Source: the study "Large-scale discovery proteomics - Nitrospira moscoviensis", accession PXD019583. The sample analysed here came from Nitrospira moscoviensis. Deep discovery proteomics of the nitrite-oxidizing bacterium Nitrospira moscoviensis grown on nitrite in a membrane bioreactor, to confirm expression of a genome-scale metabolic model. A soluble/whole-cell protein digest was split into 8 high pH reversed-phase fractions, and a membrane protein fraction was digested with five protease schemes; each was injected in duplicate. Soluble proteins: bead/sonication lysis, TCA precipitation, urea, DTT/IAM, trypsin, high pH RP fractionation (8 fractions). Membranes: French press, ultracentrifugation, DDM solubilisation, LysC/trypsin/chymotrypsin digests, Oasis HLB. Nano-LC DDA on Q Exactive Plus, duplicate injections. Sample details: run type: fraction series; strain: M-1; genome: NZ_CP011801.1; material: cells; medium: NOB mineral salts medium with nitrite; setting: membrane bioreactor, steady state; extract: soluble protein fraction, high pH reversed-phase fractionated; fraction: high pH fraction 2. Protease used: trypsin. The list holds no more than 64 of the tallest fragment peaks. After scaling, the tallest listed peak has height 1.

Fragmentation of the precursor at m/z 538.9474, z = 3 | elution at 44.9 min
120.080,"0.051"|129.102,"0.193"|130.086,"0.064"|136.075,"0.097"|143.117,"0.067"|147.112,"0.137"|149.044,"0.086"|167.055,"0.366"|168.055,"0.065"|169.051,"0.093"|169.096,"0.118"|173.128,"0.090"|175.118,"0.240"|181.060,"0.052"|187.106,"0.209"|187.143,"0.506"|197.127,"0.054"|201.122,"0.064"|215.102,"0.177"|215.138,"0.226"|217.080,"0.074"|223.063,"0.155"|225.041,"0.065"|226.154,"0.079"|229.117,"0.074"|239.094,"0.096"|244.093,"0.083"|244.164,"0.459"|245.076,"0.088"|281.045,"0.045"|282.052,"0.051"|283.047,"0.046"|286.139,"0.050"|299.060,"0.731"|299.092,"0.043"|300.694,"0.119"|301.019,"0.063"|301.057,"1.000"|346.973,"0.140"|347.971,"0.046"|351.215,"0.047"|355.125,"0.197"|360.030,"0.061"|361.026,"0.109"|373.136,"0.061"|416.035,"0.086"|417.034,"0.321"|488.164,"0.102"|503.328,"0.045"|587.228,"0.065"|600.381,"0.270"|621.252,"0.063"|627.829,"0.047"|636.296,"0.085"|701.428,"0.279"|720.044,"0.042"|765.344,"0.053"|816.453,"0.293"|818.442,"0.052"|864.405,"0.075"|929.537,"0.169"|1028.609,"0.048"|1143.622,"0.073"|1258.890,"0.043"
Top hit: VDEQDVIDTPSLKR (0.99)
PTMs: none
Formula: C68H115N19O26
Calculated mass: 1613.8261 Da
Matched intensity: 26%
Bond coverage: 9 of 13
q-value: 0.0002
Protein match: Outer membrane protein assembly factor BamA (NITMOv2_3540, A0A0K2GH52)
Location: 400-413
Species: Nitrospira moscoviensis
Precursor neutral mass: 1613.820 Da
Matched peaks:
* 175.118 = y1
* 503.328 = y4
* 600.381 = y5
* 300.694 = y5^2+
* 701.428 = y6
* 351.215 = y6^2+
* 816.453 = y7
* 929.537 = y8
* 1028.609 = y9
* 1143.622 = y10
* 215.102 = b2
* 587.228 = b5
* 627.829 = y11-NH3^2+
* 187.106 = a2
* 286.139 = int(TPS)
* 355.125 = int(DEQ-H2O)
* 373.136 = int(DEQ)